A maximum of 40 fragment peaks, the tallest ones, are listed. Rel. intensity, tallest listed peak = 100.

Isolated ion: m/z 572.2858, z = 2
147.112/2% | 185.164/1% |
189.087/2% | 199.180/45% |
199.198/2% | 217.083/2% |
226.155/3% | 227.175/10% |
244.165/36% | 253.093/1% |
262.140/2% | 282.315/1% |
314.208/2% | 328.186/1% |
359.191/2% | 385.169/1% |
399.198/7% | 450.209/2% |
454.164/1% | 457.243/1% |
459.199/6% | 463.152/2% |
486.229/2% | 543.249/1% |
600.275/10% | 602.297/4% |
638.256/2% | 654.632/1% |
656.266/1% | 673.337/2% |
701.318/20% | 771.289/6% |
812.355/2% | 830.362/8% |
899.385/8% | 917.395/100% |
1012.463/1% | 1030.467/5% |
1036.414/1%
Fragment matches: 147.112 (y_1 +K), 262.140 (y_2 +D), 399.198 (y_3 +H), 486.229 (y_4 +S), 543.249 (y_5 +G), 600.275 (y_6 +G), 701.318 (y_7 +T), 830.362 (y_8 +E), 917.395 (y_9 +S), 459.199 (y_9^2+), 1030.467 (y_10 +I), 227.175 (b_2 +LI), 314.208 (b_3 +S), 812.355 (y_8-H2O), 899.385 (y_9-H2O), 1012.463 (y_10-H2O), 199.180 (a_2), 189.087 (int. SE-CO), 217.083 (int. SE), 253.093 (int. HD)
ID: LISETGGSHDK (prob. 0.99)
PTMs: none
Intensity explained: 77%
Bond coverage: 10 of 10
Termini: one end was not made by the enzyme
Order taken from the database: none

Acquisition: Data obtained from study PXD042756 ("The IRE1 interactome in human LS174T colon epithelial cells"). The sample was taken from Homo sapiens. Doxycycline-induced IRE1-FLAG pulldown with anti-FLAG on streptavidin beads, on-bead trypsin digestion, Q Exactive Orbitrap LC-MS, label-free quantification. Sample conditions: strain: LS174T; material: colon epithelial cell line. The digest was prepared with trypsin. The mass spectrometer used for acquisition was Q Exactive. Multiply charged fragments may be listed at their singly charged m/z, since the data were charge-deconvoluted.